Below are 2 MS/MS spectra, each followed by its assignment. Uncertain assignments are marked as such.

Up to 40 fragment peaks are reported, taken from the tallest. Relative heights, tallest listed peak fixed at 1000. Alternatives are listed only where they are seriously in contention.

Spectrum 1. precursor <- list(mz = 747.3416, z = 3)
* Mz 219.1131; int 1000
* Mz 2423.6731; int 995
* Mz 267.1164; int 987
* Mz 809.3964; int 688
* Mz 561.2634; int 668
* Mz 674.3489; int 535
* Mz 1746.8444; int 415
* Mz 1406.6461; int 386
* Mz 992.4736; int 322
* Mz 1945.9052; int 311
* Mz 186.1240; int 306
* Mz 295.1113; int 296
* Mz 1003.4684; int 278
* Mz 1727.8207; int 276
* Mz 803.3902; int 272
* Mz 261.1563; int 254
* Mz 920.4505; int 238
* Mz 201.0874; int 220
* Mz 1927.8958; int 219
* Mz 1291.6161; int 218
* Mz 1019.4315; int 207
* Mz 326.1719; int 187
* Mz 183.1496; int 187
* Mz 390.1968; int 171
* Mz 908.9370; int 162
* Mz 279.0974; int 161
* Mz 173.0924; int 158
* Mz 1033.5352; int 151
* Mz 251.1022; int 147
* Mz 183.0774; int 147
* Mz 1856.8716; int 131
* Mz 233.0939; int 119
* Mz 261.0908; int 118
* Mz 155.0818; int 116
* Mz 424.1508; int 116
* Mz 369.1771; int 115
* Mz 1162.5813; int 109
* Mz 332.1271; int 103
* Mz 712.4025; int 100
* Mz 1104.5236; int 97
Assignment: YMEAEPIDEELC[+57.0215]KEIEGGK - 99%
Mass error: +0.2 ppm | Organism: Verticillium dahliae | Observed mass: 2239.003 Da | Order not fixed by the main ion series: Y1-M2, A4-I7, C12-I15, G17-K19
Explained peaks:
  261.1563 y3
  390.1968 y4
  920.4505 y8
  1033.5352 y9
  1162.5813 y10
  1291.6161 y11
  1406.6461 y12
  908.9370 y16^2
  1945.9052 y17
  295.1113 b2
  424.1508 b3
  186.1240 y2-18
  1727.8207 y15-18
  1927.8958 y17-18
  267.1164 a2
  326.1719 internal PID
  332.1271 internal MEA

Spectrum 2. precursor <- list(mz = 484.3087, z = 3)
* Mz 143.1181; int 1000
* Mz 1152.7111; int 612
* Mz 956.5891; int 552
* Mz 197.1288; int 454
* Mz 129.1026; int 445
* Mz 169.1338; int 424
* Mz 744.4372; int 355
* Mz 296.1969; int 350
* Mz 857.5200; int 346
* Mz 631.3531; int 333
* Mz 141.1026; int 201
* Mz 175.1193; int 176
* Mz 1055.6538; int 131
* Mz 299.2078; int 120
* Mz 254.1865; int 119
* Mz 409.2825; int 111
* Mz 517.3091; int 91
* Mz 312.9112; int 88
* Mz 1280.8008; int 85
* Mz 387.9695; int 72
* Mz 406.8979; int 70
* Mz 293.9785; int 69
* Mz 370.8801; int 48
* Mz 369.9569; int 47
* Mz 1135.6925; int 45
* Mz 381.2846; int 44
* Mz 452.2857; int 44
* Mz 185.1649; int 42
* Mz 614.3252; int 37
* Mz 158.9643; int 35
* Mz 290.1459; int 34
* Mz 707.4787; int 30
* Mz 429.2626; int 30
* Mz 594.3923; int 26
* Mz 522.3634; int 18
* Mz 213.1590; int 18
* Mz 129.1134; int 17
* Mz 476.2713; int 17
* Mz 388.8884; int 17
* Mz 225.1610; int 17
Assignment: [+57.0215]-IKPVVIINKVDR - 70%; or IK[+57.0215]PVVIINKVDR - 15%
Organism: Verticillium dahliae | Observed mass: 1449.904 Da
Explained peaks for the leading candidate:
  175.1193 y1
  290.1459 y2
  517.3091 y4
  631.3531 y5
  744.4372 y6
  857.5200 y7
  429.2626 y7^2
  956.5891 y8
  1055.6538 y9
  1152.7111 y10
  1280.8008 y11
  299.2078 b2
  594.3923 b5
  707.4787 b6
  614.3252 y5-17
  1135.6925 y10-17
  141.1026 b2-18^2
  143.1181 a1
  169.1338 internal PV-28
  185.1649 internal VI-28
  197.1288 internal PV
  213.1590 internal VI
  296.1969 internal PVV
  409.2825 internal PVVI
  522.3634 internal PVVII
  129.1134 imm(R)

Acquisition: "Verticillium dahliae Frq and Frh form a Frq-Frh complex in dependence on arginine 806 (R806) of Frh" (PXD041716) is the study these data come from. The sample derives from Verticillium dahliae JR2. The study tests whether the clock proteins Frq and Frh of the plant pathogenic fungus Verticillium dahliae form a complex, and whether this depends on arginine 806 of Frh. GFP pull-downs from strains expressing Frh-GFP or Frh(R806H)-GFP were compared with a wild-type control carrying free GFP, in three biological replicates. Sample conditions: strain: JR2; material: mycelium; medium: simulated xylem medium; time: 2 days; extract: GFP pull-down eluate. The sample was digested using trypsin. The data come from Q Exactive HF. Charge deconvolution was applied to those fragments whose charge was readable.